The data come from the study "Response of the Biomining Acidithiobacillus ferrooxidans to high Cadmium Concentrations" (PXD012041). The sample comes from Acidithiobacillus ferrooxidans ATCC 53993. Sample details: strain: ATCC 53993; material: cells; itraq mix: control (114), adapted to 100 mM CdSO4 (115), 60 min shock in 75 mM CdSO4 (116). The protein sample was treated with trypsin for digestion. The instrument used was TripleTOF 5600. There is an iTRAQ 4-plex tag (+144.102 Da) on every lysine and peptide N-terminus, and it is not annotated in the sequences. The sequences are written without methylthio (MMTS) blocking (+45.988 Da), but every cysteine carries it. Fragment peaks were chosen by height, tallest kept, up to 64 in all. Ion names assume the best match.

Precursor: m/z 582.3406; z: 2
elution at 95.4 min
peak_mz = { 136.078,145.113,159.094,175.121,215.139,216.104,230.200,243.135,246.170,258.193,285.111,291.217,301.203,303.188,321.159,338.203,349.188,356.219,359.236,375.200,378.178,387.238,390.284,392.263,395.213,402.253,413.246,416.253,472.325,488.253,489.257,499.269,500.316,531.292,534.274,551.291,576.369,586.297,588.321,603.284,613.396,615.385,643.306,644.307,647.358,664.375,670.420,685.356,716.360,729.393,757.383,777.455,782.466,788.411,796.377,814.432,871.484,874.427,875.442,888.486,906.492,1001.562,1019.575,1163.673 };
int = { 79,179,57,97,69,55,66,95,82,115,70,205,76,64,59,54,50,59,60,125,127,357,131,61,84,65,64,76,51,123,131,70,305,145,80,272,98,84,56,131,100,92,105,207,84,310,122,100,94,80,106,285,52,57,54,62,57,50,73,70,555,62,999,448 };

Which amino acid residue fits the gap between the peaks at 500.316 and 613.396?
gap=113.080; residue=leucine or isoleucine (L/I); residue mass=113.084

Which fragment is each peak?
[(136.078, "imm. Y"), (175.121, "y1"), (230.200, "a1"), (258.193, "b1"), (321.159, "y2-NH3"), (359.236, "a2"), (378.178, "y3-NH3"), (387.238, "b2"), (472.325, "a3"), (500.316, "b3"), (534.274, "y5-NH3"), (551.291, "y5"), (613.396, "b4"), (647.358, "y6-NH3"), (664.375, "y6"), (670.420, "b5"), (777.455, "y7"), (888.486, "y8-H2O"), (906.492, "y8")]

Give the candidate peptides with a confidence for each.
LEIIGVGYR - almost certain
Probably co-isolated: TEPNGLISALDGAQGR/3 at m/z 581.64, with b2 375.200, y5 488.253, y6 603.284, y7 716.360, y9 874.427